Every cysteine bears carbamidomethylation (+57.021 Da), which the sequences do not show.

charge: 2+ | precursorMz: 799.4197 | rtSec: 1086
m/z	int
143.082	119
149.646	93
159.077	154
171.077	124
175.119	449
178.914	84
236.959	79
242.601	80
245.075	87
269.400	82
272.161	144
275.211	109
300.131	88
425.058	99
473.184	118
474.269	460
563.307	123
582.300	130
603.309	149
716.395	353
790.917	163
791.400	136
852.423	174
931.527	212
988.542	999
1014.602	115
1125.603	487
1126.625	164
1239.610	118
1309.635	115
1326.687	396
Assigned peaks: 159.077 is b2, 175.119 is y1, 272.161 is b3, 474.269 is y4, 563.307 is y10^2, 582.300 is b12-18^2, 603.309 is y5, 716.395 is y6, 790.917 is prec-17^2, 931.527 is y8, 988.542 is y9, 1125.603 is y10, 1326.687 is y12
Peptide matches:
#1 SAISNHGSKIEGLER 0.99
Modifications: none | Formula: C66H112N22O24 | Mass error: +1.8 ppm | Explained intensity: 68% | Bonds covered: 9 of 14

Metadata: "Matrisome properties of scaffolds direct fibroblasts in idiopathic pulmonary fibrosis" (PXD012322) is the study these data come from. Origin (species): Homo sapiens. Sample details: clinical group: healthy. The proteins had been digested by trypsin. Run on Q Exactive, fragmented with HCD.